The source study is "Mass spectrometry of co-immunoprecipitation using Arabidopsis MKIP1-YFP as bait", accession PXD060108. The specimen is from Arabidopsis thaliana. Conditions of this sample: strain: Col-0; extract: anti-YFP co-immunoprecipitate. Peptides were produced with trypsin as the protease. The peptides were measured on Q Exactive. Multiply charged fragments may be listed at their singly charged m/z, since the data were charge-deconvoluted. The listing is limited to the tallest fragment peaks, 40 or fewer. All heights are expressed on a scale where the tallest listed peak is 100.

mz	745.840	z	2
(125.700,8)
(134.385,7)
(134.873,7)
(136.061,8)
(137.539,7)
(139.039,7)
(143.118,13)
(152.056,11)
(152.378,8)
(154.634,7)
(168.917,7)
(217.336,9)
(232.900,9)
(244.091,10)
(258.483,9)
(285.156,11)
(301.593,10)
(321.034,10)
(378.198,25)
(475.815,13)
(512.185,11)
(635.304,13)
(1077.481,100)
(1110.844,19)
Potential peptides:
  GLNEGGDNVDAASSGK: 90%
Share of listed intensity explained: 51%
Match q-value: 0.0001
Precursor neutral mass: 1489.665 Da
Peak labels:
(125.700,8) [unassigned]
(134.385,7) [unassigned]
(134.873,7) [unassigned]
(136.061,8) [unassigned]
(137.539,7) [unassigned]
(139.039,7) [unassigned]
(143.118,13) [a2]
(152.056,11) [unassigned]
(152.378,8) [unassigned]
(154.634,7) [unassigned]
(168.917,7) [unassigned]
(217.336,9) [unassigned]
(232.900,9) [unassigned]
(244.091,10) [int(NE)]
(258.483,9) [unassigned]
(285.156,11) [b3]
(301.593,10) [unassigned]
(321.034,10) [unassigned]
(378.198,25) [y4]
(475.815,13) [unassigned]
(512.185,11) [unassigned]
(635.304,13) [y7]
(1077.481,100) [y12]
(1110.844,19) [unassigned]